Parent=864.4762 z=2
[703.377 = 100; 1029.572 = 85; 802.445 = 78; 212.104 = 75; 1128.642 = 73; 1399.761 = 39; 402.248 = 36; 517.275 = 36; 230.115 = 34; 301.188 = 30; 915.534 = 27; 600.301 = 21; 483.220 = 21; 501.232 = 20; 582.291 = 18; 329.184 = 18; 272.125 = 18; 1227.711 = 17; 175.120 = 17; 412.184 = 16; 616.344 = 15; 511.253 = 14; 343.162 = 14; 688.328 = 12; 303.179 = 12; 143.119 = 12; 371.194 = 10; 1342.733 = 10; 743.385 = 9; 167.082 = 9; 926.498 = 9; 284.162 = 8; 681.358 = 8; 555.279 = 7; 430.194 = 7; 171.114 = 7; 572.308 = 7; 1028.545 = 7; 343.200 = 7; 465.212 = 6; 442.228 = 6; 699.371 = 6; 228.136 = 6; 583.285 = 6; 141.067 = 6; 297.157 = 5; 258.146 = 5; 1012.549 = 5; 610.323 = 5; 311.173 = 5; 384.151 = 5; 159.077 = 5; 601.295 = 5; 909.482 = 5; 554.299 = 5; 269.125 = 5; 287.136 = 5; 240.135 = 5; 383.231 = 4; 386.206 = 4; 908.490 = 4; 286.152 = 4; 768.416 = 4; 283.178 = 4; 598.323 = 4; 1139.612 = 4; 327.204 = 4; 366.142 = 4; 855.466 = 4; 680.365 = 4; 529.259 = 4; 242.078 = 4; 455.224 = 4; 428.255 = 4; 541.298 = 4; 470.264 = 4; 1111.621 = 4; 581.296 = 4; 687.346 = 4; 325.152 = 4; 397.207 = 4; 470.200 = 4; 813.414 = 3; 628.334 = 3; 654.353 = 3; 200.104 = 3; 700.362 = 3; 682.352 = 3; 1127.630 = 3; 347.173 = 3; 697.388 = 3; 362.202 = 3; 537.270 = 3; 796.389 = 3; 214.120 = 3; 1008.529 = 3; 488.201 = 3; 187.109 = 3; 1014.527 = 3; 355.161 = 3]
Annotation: 175.120 y1 +R | 303.179 y2 +Q | 402.248 y3 +V | 517.275 y4 +D | 616.344 y5 +V | 703.377 y6 +S | 802.445 y7 +V | 915.534 y8 +L | 1029.572 y9 +N | 1128.642 y10 +V | 1227.711 y11 +V | 1342.733 y12 +D | 1399.761 y13 +G | 159.077 b2 +AS | 230.115 b3 +A | 329.184 b4 +V | 386.206 b5 +G | 501.232 b6 +D | 600.301 b7 +V | 699.371 b8 +V | 813.414 b9 +N | 926.498 b10 +L | 286.152 y2-NH3 | 1012.549 y9-NH3 | 1111.621 y10-NH3 | 141.067 b2-H2O | 212.104 b3-H2O | 311.173 b4-H2O | 483.220 b6-H2O | 582.291 b7-H2O | 681.358 b8-H2O | 796.389 b9-NH3 | 908.490 b10-H2O | 301.188 a4 | 572.308 a7 | 855.466 precursor-H2O 2+ | 143.119 internal AV-CO | 171.114 internal AV | 187.109 internal VS | 214.120 internal VN | 228.136 internal NL | 240.135 internal SAV-H2O | 258.146 internal SAV | 272.125 internal VGD | 327.204 internal VNL | 343.162 internal DVQ | 371.194 internal VGDV
Candidates: {"ASAVGDVVNLVSVDVQR": "near certain"}
Mods: none
Monoisotopic mass: 1726.9214 Da
Share of listed intensity explained: 78%
Bonds covered: 15 of 16
Protein: ATP-binding cassette sub-family C member 6 (ABCC6, O95255)
Protein positions: 403-419
Neutral mass: 1726.938 Da

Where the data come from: The origin of the sample is Homo sapiens. Sample details: method: Q Exactive, LC-MS/MS. Enzyme: trypsin. Frag. method: HCD.